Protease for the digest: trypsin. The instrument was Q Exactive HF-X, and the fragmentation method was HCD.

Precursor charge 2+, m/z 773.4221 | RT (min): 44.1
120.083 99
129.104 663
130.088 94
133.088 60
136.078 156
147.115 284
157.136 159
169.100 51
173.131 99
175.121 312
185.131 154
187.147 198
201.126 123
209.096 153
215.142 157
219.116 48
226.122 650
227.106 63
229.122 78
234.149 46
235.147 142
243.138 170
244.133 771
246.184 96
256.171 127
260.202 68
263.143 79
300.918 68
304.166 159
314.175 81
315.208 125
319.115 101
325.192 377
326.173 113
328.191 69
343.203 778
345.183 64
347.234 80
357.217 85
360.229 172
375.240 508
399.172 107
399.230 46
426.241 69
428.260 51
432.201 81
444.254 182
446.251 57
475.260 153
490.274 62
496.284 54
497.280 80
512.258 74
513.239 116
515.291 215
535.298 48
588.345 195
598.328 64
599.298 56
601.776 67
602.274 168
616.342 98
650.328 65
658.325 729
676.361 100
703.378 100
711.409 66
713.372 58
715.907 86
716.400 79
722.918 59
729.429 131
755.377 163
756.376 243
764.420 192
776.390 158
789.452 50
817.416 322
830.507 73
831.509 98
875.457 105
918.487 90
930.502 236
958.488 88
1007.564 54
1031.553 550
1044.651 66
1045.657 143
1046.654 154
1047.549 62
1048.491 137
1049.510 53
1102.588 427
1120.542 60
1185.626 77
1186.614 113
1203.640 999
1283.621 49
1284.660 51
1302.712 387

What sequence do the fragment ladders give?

Neutral precursor mass: 1544.830 Da, from m/z 773.4221 at charge 2+.

y ladder from the C-terminus, baseline water + proton = 19.018:
y1 147.115: +128.097 = K
y2 246.184: +99.069 = V
y3 360.229: +114.045 = N
y4 475.260: +115.031 = D
y5 588.345: +113.085 = L/I
y6 703.378: +115.033 = D
y7 817.416: +114.038 = N
y8 930.502: +113.086 = L/I
y9 1031.553: +101.051 = T
y10 1102.588: +71.035 = A
y11 1203.640: +101.052 = T
y12 1302.712: +99.072 = V
MH+ minus the last y ion: 243.12 = maybe D + K, or R + S; order not shown

Starting from a proton (1.007), the b series reads from the N-terminus:
b2 244.133: +243.126 = maybe D + K, or R + S; order not shown
b3 343.203: +99.070 = V
b4 444.254: +101.051 = T
b5 515.291: +71.037 = A
b6 616.342: +101.051 = T
b7 729.429: +113.087 = L/I
b? 1186.614: +457.185 = residues left unassigned
What is left from the last b ion to MH+ less water: 341.21 = residues left unassigned

Putting the steps together: <243.126>VTATLNDLDNVK. This is not a full sequence. L = Leu or Ile.

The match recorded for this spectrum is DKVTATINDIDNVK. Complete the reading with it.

Gap 243.126 -> DK (243.122)
Peptide mass: 1544.805 Da (calculated).

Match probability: 0.99
Annotation: [(129.104, "y1-H2O"), (130.088, "y1-NH3"), (147.115, "y1"), (173.131, "int VT-CO"), (187.147, "int TI-CO"), (201.126, "int VT"), (215.142, "int TI"), (226.122, "b2-H2O"), (227.106, "b2-NH3"), (229.122, "int DI"), (244.133, "b2"), (246.184, "y2"), (315.208, "a3"), (325.192, "b3-H2O"), (326.173, "b3-NH3"), (343.203, "b3"), (360.229, "y3"), (426.241, "b4-H2O"), (444.254, "b4"), (475.260, "y4"), (497.280, "b5-H2O"), (515.291, "b5"), (588.345, "y5"), (598.328, "b6-H2O"), (616.342, "b6"), (703.378, "y6"), (711.409, "b7-H2O"), (715.907, "y13(2+)"), (729.429, "b7"), (764.420, "precursor-H2O(2+)"), (817.416, "y7"), (930.502, "y8"), (1031.553, "y9"), (1102.588, "y10"), (1185.626, "y11-H2O"), (1186.614, "b11"), (1203.640, "y11"), (1283.621, "b12-NH3"), (1302.712, "y12")]